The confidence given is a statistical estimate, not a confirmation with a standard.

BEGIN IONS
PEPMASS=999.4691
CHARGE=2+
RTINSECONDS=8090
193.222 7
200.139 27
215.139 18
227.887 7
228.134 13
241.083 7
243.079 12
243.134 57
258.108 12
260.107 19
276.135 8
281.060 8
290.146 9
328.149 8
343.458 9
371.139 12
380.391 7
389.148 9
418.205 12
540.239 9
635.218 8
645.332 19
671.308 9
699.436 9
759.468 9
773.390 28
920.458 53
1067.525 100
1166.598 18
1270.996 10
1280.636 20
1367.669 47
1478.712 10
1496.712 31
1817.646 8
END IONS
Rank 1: IEMQESNVFFQNLQDR
Est. probability: 0.99
Modifications: none
Chemical formula: C86H132N24O29S
Mass error: -3.8 ppm
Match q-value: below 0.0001
Measured neutral mass: 1996.924 Da
Peak annotations:
ion	m/z
int(NL-CO)	200.139
a2+	215.139
int(NL)	228.134
b2+	243.134
int(QE)	258.108
int(MQ)	260.107
int(FQ)	276.135
y2+	290.146
int(EMQ-H2O)	371.139
int(EMQ)	389.148
y3+	418.205
y5+	645.332
y6+	773.390
y7+	920.458
y8+	1067.525
y9+	1166.598
y10+	1280.636
y11+	1367.669
y12-H2O+	1478.712
y12+	1496.712

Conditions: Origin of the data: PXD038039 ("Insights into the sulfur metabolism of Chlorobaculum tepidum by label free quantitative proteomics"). Sampled organism(s): Chlorobaculum tepidum TLS. Conditions of this sample: material: whole cell lysate; time: 20 hours post incubation. Digested with trypsin. Precursors were fragmented using HCD.